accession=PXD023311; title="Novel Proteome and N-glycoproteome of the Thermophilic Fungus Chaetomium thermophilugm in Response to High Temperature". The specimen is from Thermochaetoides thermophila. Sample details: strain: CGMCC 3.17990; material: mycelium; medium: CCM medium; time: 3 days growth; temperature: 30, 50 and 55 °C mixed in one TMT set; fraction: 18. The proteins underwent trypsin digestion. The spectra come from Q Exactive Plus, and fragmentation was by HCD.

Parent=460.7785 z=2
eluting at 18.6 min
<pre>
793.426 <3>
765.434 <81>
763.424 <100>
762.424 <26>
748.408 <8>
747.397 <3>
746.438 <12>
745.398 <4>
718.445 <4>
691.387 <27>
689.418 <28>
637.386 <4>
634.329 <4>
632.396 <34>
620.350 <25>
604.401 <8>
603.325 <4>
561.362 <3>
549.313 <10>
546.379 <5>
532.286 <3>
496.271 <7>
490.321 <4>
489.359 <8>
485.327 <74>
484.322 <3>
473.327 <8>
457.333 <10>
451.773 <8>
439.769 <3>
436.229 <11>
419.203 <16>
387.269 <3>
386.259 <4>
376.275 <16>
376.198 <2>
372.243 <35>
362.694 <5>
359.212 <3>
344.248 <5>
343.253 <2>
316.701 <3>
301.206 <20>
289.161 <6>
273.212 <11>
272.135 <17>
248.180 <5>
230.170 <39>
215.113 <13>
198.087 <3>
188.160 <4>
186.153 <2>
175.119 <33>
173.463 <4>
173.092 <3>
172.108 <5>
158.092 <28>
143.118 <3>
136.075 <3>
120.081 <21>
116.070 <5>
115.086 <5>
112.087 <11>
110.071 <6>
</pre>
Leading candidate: [TMT6plex]-AALFGGR [99%]
Modifications: a TMT 6/10/11-plex tag on the N-terminus | Elemental formula: C39[13C]4H70N11[15N]O10 | Monoisotopic mass: 919.5442 Da | Error: -1.9 ppm | Explained intensity: 56% | Source protein: Putative vesicle transport V-snare protein (CTHT_0060490, G0SF19) | Location: 105-111 | Species: Chaetomium thermophilum | Observed mass: 919.542 Da | Order not shown by the fragments: none
Matched peaks: {"imm R-NH3": 112.087, "imm F": 120.081, "y1-NH3": 158.092, "y1": 175.119, "y2-NH3": 215.113, "cleaved tag": 230.170, "y3-NH3": 272.135, "a1": 273.212, "y3": 289.161, "b1": 301.206, "a2": 344.248, "b2": 372.243, "y4-NH3": 419.203, "y4": 436.229, "parent-H2O²⁺": 451.773, "a3": 457.333, "b3": 485.327, "y5-NH3": 532.286, "y5": 549.313, "y6-NH3": 603.325, "a4": 604.401, "y6": 620.350, "b4": 632.396, "b5": 689.418, "a6": 718.445, "b6": 746.438}